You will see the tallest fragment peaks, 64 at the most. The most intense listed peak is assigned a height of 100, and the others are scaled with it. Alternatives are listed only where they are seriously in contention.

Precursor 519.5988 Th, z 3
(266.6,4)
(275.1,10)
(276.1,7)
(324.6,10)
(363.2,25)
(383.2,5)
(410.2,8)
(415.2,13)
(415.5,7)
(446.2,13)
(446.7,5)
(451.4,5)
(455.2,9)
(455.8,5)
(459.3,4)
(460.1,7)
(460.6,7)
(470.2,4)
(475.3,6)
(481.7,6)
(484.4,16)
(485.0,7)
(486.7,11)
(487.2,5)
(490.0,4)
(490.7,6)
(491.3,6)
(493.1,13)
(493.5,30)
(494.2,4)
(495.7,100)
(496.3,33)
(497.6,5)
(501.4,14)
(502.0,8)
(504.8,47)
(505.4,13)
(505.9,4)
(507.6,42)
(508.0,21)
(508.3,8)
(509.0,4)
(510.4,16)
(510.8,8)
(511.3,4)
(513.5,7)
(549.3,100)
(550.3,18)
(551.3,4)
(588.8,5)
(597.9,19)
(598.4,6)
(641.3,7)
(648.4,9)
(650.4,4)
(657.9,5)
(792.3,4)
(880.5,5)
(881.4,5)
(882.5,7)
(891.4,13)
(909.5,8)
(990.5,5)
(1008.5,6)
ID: NHVVTVDGSVWSTR
Probability correct: 99%
Theoretical neutral mass: 1555.7743 Da | Mass error: +0.2 ppm | Share of listed intensity explained: 47% | Bond coverage: 5 of 13 | Organism: Streptomyces formicae | Precursor neutral mass: 1555.775 Da
Interpreted peaks: 549.3 = y4, 495.7 = b10-H2O(2+), 504.8 = b10(2+), 363.2 = y3, 597.9 = b11(2+), 550.3 = y4 isotope, 891.4 = b9-H2O, 324.6 = y5(2+), 275.1 = y4(2+), 648.4 = y5, 455.2 = b9(2+), 909.5 = b9, 1008.5 = b10, 383.2 = b7(2+), 792.3 = y7, 650.4 = b6

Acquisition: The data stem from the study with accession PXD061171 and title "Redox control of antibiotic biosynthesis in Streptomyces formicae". This sample is of Streptomyces formicae origin. Sample conditions: material: whole-cell biomass; medium: SFM agar; time: 5 days growth. Peptides were produced with trypsin as the protease. The instrument in this experiment was Orbitrap Eclipse; ions were fragmented by CID. Fragment m/z values are accurate only to about 0.5.